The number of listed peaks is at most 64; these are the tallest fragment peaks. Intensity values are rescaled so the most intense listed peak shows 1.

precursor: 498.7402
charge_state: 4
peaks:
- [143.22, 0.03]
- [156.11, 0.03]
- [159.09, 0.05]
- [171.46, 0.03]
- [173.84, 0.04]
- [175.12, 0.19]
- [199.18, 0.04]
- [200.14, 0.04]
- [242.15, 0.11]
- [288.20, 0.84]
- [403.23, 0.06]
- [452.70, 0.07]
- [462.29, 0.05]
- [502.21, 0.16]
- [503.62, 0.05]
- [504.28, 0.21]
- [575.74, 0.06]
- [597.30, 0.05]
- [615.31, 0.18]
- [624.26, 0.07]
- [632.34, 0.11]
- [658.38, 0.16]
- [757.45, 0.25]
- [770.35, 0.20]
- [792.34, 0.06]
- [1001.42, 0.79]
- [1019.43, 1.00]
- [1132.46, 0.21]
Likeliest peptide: DNWHEHISMPLQTDLR (very high, 99%)
Modified residues: none | Error: -0.1 ppm | Bond coverage: 8 of 15 | Source protein: Serine/threonine-protein kinase/endoribonuclease IRE2 (ERN2, Q76MJ5) | Position in protein: 821-836 | Protein's organism: Homo sapiens | Order taken from the database: D1-S8
Labelled peaks: imm. W at 159.09, y1 at 175.12, internal LQ at 242.15, y2 at 288.20, y3 at 403.23, y4 at 504.28, b9^2+ at 575.74, y5-NH3 at 615.31, b10^2+ at 624.26, y5 at 632.34, b8-H2O at 1001.42, b8 at 1019.43, b9-H2O at 1132.46

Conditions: This sample is of Homo sapiens origin. Sample conditions: strain: LS174T; material: colon epithelial cell line. The digesting enzyme was trypsin. Recorded on Q Exactive. Charge deconvolution was applied to those fragments whose charge was readable.